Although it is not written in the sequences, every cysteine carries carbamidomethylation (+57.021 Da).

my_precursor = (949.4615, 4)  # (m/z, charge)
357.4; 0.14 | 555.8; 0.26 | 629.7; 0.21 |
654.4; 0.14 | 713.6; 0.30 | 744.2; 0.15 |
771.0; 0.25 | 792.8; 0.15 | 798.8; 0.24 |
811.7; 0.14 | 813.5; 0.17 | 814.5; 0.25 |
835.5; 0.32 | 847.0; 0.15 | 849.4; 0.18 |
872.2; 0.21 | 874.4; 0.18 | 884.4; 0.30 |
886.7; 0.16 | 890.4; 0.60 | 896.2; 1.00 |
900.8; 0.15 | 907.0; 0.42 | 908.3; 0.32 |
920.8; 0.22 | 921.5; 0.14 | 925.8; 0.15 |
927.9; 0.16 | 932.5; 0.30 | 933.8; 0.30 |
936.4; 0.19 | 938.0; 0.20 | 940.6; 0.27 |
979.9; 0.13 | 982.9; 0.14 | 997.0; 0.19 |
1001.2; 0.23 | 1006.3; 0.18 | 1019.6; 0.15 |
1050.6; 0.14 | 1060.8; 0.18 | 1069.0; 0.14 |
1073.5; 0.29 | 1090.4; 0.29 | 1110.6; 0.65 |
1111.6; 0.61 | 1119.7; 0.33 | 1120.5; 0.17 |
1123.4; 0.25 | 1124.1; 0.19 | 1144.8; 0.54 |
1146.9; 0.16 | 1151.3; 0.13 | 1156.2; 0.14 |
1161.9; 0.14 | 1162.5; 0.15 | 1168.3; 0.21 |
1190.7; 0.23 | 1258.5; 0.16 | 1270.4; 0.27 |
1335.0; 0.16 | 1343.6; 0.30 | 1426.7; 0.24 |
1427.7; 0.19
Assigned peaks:
814.5 y8
1110.6 y11
555.8 y11++
884.4 y17++
1270.4 y24++
813.5 b7
771.0 b13++
1119.7 b20++
1343.6 b24++
896.2 b24+++
847.0 b23+++ or y24+++
927.9 y18++ or b16++
Suggested sequence: QMPVHYGSQDLHFVTISSPLATQM(ox)PQASGAAYAFK
Certainty: fairly confident
Competing matches: none close
Mass error: -1.7 ppm
Matched intensity: 26%
Neutral mass: 3793.817 Da

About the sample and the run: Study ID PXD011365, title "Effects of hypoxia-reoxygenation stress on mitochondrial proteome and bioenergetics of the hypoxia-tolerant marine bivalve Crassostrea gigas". The sample derives from Magallana gigas. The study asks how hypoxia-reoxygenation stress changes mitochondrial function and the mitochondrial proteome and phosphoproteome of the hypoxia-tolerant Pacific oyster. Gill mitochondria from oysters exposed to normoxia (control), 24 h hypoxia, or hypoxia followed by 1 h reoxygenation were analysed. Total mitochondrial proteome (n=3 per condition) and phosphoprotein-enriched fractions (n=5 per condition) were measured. enzyme=trypsin. MS2 resolution: low (0.5 m/z tolerance).